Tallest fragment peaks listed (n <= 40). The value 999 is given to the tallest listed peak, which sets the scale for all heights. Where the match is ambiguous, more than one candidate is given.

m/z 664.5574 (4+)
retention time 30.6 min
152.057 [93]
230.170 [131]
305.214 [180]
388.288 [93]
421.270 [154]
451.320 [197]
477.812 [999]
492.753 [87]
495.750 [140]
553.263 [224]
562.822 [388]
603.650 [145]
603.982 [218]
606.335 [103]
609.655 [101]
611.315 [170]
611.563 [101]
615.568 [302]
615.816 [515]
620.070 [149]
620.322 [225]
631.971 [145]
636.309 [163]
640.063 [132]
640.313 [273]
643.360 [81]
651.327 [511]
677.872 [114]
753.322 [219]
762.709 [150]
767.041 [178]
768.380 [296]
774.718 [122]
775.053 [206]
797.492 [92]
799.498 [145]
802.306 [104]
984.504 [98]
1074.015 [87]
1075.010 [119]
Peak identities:
451.32: y1
421.27: y4²⁺
477.81: y5²⁺
643.36: y8²⁺
651.33: b4
677.87: y9-H3PO4²⁺
495.75: b8-H3PO4²⁺
553.26: b9-H3PO4²⁺
802.31: b13-H3PO4²⁺
640.06: precursor-H3PO4⁴⁺
305.21: tag ion
640.31: precursor-H3PO4⁴⁺ isotope
Suggested sequence: [TMTpro]-GSSDGRGS[Phospho]DS[Phospho]ESDLPHRK[TMTpro]
Chance of being right: 0.70
Alternative assignments: [TMTpro]-GSSDGRGS[Phospho]DSES[Phospho]DLPHRK[TMTpro] 0.10
Protein match: LIM and calponin homology domains-containing protein 1 (LIMCH1, Q9UPQ0)
Residues: 224-241
Species: Homo sapiens
Neutral mass: 2654.200 Da

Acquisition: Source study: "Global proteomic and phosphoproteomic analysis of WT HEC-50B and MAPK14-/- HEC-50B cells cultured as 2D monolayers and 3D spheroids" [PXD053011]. Sample origin: Homo sapiens. Sample details: strain: HEC-50B; material: cells; time: 12 days culture; extract: phosphopeptides (Fe-NTA enrichment); mixed conditions: wild type and MAPK14 knockout, 2D monolayer and 3D spheroid; fraction: 1. The sample was digested using trypsin. Fragment spectra were generated by HCD and measured on Orbitrap Exploris 480.